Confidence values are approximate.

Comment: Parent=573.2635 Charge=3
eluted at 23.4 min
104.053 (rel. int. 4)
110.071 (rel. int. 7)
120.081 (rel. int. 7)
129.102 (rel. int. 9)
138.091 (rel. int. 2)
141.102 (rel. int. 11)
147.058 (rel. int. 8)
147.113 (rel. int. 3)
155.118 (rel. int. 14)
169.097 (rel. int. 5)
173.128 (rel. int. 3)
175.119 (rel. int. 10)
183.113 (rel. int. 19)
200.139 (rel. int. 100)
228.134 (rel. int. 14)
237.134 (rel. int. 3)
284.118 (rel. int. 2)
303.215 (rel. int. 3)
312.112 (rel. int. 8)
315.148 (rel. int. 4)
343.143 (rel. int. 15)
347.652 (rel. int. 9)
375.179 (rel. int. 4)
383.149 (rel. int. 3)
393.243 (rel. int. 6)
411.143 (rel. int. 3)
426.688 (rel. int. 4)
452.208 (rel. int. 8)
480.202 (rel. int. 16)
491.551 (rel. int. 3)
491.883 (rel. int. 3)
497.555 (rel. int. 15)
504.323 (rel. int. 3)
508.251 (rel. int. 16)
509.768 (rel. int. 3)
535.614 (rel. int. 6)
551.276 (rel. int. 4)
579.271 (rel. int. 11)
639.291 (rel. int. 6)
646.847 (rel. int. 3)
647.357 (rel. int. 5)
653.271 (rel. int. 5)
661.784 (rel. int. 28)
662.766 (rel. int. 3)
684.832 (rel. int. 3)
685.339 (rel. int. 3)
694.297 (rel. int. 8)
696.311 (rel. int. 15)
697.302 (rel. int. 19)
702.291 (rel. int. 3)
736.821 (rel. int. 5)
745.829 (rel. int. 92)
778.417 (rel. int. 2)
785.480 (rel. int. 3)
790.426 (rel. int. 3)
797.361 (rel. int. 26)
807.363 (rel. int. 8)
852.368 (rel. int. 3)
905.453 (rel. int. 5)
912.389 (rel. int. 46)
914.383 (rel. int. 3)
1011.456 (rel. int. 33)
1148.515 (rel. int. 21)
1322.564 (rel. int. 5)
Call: NLPAC[Propionamide]HVDTGMGFER
Chance of being right: 90%
Not ruled out: none in contention
Modifications: propionamide on C5
Molecular formula: C72H112N22O23S2
Monoisotopic mass: 1716.7712 Da
Intensity explained: 78%
Protein: Alanine--tRNA ligase (alaS, B2UKT4)
Protein's organism: Akkermansia muciniphila
Precursor neutral mass: 1716.769 Da
Peak annotations: 104.05 -> immonium M, 110.07 -> immonium H, 120.08 -> immonium F, 141.10 -> internal-PA-CO, 169.10 -> internal-PA, 175.12 -> y1, 200.14 -> a2, 228.13 -> b2, 237.13 -> internal-HV, 284.12 -> internal-C[Propionamide]H-CO, 312.11 -> internal-C[Propionamide]H, 343.14 -> internal-PAC[Propionamide], 383.15 -> internal-AC[Propionamide]H, 452.21 -> b8-H2O 2+, 480.20 -> internal-PAC[Propionamide]H, 497.56 -> y13 3+, 508.25 -> y4, 579.27 -> internal-PAC[Propionamide]HV, 639.29 -> y5, 653.27 -> y11-NH3 2+, 661.78 -> y11 2+, 694.30 -> internal-PAC[Propionamide]HVD, 696.31 -> y6, 697.30 -> y12 2+, 736.82 -> y13-H2O 2+, 745.83 -> y13 2+, 797.36 -> y7, 912.39 -> y8, 1011.46 -> y9, 1148.52 -> y10, 1322.56 -> y11

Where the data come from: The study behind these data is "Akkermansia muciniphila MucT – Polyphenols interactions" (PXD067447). Sample from Akkermansia muciniphila ATCC BAA-835. Conditions of this sample: strain: MucT (ATCC BAA-835); material: cells; medium: basal medium; treatment: vehicle control; time: 12 h. Enzyme: trypsin. Instrument and fragmentation method: Orbitrap Exploris 480, HCD.